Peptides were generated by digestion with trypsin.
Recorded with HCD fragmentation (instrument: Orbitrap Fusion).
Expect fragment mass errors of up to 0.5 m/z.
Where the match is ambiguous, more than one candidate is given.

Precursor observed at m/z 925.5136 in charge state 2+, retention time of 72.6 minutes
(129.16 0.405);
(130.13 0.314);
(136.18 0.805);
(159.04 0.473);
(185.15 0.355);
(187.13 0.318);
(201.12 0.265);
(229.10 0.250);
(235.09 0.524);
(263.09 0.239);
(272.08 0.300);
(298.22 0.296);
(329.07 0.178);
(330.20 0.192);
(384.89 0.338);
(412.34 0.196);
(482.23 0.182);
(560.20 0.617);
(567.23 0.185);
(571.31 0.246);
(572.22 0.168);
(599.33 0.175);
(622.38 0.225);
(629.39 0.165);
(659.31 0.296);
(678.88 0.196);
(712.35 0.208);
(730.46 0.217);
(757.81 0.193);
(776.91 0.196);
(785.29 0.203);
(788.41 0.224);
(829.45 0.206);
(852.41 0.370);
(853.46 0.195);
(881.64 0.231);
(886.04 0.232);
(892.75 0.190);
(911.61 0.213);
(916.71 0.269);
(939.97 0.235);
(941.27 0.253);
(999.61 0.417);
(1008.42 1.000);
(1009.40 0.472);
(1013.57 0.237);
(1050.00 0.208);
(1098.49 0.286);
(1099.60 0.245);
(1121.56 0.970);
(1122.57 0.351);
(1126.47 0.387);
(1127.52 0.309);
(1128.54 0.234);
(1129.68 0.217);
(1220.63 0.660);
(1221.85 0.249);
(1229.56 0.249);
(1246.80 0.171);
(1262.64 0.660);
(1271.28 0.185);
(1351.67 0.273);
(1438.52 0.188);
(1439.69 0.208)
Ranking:
1. ALLNSMVIGVTEGFTK[+42.0106]K (likely)
Precursor neutral mass: 1849.013 Da
Fragment ions:
185.15 b2
298.22 b3
412.34 b4
482.23 b5-NH3
622.38 y5
712.35 b7-NH3
776.91 y14 2+
852.41 y7
853.46 y7 iso1
916.71 prec-H2O 2+
1008.42 y9
1009.40 y9 iso1
1099.60 b11
1121.56 y10
1122.57 y10 iso1
1220.63 y11
1351.67 y12